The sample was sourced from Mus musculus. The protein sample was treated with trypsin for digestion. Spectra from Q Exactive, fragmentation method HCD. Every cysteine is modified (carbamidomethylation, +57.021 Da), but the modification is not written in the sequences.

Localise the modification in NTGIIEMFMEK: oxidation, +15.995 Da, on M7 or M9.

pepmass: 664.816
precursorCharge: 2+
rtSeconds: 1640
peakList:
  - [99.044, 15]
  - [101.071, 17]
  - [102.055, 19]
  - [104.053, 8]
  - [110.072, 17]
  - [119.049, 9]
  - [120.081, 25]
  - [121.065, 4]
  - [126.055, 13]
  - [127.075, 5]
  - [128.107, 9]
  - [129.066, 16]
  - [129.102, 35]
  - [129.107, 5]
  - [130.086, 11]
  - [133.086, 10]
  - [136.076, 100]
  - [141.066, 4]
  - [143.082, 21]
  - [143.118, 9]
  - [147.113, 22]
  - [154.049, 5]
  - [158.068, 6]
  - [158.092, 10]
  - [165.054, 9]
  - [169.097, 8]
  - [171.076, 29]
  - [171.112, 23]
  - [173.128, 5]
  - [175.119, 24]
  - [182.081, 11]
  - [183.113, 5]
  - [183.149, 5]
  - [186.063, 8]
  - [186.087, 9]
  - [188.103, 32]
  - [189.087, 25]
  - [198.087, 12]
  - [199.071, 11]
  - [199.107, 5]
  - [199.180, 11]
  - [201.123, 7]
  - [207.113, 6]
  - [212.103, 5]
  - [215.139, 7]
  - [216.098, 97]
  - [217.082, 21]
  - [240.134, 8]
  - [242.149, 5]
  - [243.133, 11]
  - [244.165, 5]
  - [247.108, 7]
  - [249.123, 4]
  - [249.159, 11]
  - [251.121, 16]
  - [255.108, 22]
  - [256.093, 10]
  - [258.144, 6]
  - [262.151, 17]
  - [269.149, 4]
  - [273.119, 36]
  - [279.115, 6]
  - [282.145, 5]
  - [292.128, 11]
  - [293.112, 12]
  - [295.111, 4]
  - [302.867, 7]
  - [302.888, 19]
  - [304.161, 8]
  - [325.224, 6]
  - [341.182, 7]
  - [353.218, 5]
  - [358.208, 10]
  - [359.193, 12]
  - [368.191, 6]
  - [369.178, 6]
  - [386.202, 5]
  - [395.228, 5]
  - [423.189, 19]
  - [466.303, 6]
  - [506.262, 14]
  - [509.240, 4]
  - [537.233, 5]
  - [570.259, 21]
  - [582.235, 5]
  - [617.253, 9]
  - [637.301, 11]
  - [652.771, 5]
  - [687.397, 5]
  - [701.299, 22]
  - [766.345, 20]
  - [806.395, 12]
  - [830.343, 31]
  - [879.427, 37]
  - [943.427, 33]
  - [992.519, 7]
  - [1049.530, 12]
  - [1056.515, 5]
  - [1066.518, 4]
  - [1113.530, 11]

It is M9, and not M7, that fits y3+ at 423.189 and y4+ at 570.259. The site is M9, and the peptide is written NTGIIEMFM[Oxidation]EK.

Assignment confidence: 0.99
Matched peaks: y1+ = 147.113; y3+ = 423.189; y4+ = 570.259; y5+ = 701.299; y6+ = 830.343; y7+ = 943.427; y8+ = 1056.515; y9+ = 1113.530; b2+ = 216.098; b3+ = 273.119; b4+ = 386.202; y1-H2O+ = 129.102; y1-NH3+ = 130.086; y2-H2O+ = 258.144; y3-CH4SO+ = 359.193; y4-CH4SO+ = 506.262; y5-CH4SO+ = 637.301; y6-CH4SO+ = 766.345; y7-CH4SO+ = 879.427; y9-CH4SO+ = 1049.530; b2-H2O+ = 198.087; b2-NH3+ = 199.071; b3-H2O+ = 255.108; b3-NH3+ = 256.093; b4-H2O+ = 368.191; b4-NH3+ = 369.178; a2+ = 188.103; a4+ = 358.208; immonium E = 102.055; immonium M = 104.053; immonium F = 120.081